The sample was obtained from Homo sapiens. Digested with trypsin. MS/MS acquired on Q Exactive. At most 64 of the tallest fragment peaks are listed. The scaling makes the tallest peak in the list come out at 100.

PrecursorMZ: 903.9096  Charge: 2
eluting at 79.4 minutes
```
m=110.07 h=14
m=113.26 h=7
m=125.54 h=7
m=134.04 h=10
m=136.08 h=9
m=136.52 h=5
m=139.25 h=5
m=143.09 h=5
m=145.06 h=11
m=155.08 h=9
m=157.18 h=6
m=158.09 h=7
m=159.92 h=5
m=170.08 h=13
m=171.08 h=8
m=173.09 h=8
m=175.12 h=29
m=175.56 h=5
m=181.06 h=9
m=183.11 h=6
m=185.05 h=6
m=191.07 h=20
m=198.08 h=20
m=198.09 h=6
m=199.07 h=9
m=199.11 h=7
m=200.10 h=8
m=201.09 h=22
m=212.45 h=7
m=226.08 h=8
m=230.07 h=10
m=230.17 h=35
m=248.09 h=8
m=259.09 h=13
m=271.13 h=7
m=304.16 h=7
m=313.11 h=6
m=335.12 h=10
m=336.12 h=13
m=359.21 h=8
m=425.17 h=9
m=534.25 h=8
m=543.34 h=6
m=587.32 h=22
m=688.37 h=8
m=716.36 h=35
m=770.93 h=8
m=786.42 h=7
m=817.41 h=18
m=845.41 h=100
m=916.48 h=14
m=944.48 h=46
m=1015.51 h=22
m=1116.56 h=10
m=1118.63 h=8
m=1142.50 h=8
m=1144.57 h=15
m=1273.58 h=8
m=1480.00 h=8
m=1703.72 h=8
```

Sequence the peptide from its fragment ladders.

At charge 2+, a precursor m/z of 903.9096 gives a neutral mass of 1805.805 Da.

With water plus a proton (19.018) as the starting point, the y ladder from the C-terminus reads:
y1 134.04: +115.02 = D
y2 191.07: +57.03 = G
y3 248.09: +57.02 = G
y4 335.12: +87.03 = S
Gap between the last y ion and the whole peptide (MH+): 1471.69 = residues left unassigned

From the N-terminus, the b series, with one proton (1.007) as its origin:
b1 359.21: +358.20 = E with the terminal +229.16
b? 587.32: +228.11 = a gap that fits D + L/I, or E + V, or M + P (order open)
b? 716.36: +129.04 = E
b? 845.41: +129.05 = E
b? 944.48: +99.07 = V
b? 1015.51: +71.03 = A
b? 1144.57: +129.06 = E

The complement of y 335.12 lies 328.13 from b 1144.57: residues left unassigned

From these steps alone: (tmt)-E<228.11>EEVAE<328.13>SGGD.

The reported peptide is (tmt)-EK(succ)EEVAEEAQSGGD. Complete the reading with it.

- K(succ): calculated 228.111, observed 228.11
- EAQ: calculated 328.138, observed 328.13
Total: 1805.801 Da calculated, 1805.805 Da from the precursor.

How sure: very likely, 90%
Annotation: 134.04 y1 | 191.07 y2 | 248.09 y3 | 335.12 y4 | 359.21 b1 | 587.32 b2 | 716.36 b3 | 845.41 b4 | 944.48 b5 | 1015.51 b6 | 1144.57 b7 | 688.37 a3 | 817.41 a4 | 916.48 a5 | 1116.56 a7 | 145.06 int(SG) | 173.09 int(AE-CO) | 200.10 int(AQ) | 201.09 int(AE) | 259.09 int(EE) | 230.17 whole tag